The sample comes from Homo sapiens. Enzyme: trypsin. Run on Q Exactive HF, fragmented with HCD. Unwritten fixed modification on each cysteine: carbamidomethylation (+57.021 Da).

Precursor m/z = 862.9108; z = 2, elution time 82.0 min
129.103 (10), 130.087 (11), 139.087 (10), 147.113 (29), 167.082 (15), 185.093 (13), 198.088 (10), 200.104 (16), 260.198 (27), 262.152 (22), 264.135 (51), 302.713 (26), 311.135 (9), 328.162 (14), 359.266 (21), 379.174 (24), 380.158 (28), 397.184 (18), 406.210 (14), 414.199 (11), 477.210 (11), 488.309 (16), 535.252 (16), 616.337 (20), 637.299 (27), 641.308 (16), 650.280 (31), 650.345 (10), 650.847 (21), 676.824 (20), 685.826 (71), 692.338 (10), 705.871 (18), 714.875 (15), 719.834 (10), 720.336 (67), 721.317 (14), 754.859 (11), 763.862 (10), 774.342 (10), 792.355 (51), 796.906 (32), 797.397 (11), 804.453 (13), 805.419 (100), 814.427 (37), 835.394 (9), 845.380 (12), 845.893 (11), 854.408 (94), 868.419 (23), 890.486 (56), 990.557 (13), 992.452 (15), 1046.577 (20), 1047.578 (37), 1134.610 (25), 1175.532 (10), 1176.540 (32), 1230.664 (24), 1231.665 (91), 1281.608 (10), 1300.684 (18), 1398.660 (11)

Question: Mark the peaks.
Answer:
890.49: y8
147.11: y1
260.20: y2
1230.66: y12
359.27: y3
1046.58: y10
397.18: b4-H3PO4
200.10: b2
488.31: y4
328.16: b3
130.09: y1-NH3
129.10: y1-H2O
650.35: y13-H3PO4++
311.14: b3-NH3

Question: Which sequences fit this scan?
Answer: QAQS[Phospho]PSGVSSEVEVLK
Confidence: confident, 99%